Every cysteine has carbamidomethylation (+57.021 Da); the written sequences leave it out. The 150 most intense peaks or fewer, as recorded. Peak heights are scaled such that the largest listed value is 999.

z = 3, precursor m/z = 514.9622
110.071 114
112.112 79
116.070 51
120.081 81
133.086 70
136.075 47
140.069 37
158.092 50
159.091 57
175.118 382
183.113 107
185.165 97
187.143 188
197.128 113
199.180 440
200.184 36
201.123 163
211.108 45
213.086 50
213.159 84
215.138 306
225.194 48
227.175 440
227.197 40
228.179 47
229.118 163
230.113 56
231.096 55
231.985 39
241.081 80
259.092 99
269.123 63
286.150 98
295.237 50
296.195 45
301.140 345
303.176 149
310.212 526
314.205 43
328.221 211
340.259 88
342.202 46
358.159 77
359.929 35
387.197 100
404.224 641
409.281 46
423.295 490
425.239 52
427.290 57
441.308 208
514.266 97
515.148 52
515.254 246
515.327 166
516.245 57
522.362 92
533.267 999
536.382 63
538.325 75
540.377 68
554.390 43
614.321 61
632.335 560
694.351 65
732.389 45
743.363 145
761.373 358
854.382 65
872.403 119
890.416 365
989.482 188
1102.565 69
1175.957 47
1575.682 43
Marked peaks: 175.118 y1, 303.176 y2, 404.224 y3, 533.267 y4, 632.335 y5, 761.373 y6, 890.416 y7, 989.482 y8, 1102.565 y9, 227.175 b2, 340.259 b3, 441.308 b4, 554.390 b5, 158.092 y1-NH3, 286.150 y2-NH3, 387.197 y3-NH3, 515.254 y4-H2O, 614.321 y5-H2O, 743.363 y6-H2O, 872.403 y7-H2O, 423.295 b4-H2O, 536.382 b5-H2O, 199.180 a2, 185.165 IV-CO internal, 187.143 IT-CO internal, 197.128 IT-H2O internal, 201.123 VE-CO internal, 211.108 VE-H2O internal, 213.086 ET-H2O internal, 213.159 IV internal, 215.138 IT internal, 229.118 VE internal, 230.113 TQ internal, 231.096 ET internal, 241.081 EE-H2O internal, 259.092 EE internal, 296.195 TIV-H2O internal, 310.212 LIT-H2O internal, 314.205 TIV internal, 328.221 LIT internal, 342.202 IVE internal, 358.159 VEE internal, 427.290 ITIV internal, 200.184 a2 M+1, 228.179 b2 M+1
Possible identities: {"ILITIVEEVETQR": "99%"}
Formula: C68H119N17O23 | Matched intensity: 80% | Backbone bonds with an ion: 11 of 12 | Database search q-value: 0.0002 | Neutral mass: 1541.865 Da

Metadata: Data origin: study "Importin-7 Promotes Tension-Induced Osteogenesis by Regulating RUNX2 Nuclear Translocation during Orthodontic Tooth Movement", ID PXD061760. The sample was sourced from Rattus norvegicus. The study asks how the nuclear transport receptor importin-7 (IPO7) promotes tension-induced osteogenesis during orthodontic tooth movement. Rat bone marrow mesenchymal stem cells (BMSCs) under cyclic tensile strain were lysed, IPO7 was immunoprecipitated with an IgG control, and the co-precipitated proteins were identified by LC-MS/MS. The protein sample was treated with trypsin for digestion. Instrument | Q Exactive. Peaks come from MaxQuant's processed lists, in which most multiply charged fragments are given as 1+.